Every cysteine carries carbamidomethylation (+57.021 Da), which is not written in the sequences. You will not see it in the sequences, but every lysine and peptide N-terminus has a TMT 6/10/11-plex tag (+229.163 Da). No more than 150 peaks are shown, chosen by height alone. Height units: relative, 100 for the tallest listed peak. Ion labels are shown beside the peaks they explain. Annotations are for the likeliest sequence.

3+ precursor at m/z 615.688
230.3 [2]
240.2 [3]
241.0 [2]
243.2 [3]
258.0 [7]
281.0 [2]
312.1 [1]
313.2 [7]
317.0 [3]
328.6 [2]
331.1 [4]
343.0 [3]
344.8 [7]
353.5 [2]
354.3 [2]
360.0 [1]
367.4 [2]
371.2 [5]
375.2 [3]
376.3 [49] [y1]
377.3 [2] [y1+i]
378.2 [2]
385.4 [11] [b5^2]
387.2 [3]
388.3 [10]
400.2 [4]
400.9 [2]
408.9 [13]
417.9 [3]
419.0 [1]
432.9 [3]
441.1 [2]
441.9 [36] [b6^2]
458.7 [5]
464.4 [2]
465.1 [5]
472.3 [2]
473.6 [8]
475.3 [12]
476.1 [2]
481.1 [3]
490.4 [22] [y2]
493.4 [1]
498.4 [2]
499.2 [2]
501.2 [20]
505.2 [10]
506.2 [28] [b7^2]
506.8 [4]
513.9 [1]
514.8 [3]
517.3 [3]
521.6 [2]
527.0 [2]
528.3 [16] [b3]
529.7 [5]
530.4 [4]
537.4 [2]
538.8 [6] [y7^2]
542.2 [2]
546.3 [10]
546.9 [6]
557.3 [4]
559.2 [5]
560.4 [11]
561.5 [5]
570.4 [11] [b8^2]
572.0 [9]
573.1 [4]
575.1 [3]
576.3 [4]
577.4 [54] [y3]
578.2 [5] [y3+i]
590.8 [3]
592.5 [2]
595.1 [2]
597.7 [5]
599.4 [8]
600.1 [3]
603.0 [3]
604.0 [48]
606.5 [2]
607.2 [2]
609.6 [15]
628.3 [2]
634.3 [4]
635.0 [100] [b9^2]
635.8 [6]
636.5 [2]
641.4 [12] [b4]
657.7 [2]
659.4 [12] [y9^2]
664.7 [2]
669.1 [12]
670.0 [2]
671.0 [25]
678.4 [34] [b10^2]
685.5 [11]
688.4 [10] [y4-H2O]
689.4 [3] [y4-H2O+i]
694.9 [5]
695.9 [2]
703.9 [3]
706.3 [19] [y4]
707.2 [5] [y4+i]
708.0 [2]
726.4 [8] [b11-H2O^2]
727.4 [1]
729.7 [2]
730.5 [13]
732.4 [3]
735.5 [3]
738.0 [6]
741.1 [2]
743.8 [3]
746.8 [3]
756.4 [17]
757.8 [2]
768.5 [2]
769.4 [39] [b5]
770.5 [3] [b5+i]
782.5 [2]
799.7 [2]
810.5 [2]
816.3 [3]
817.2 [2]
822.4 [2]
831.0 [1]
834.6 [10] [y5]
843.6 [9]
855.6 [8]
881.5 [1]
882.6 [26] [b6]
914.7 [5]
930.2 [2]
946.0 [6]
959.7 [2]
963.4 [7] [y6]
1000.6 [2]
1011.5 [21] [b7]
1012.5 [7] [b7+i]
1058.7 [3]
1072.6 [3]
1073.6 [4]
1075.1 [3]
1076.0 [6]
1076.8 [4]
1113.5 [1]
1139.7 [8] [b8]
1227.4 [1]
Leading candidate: NLALQLEQESNK 99%
Formula: C74[13C]8H139N19[15N]2O26
Theoretical neutral mass: 1844.0409 Da
Matched intensity: 50%
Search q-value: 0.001
From protein: Rho-associated protein kinase 1 (Rock1, P70335)
Protein's organism: Mus musculus
Order not fixed by the main ion series: N1-A3

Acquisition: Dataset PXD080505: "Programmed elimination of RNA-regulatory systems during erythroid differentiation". The study's record names Homo sapiens and Mus musculus. Recorded for this sample: material: sorted blood reticulocytes; method: TMT multiplexed, SPS-MS3 with FAIMS; fraction: BPRP fraction 06. The proteins were cleaved with trypsin. Spectra were acquired by CID fragmentation. Fragment m/z values are accurate only to about 0.5.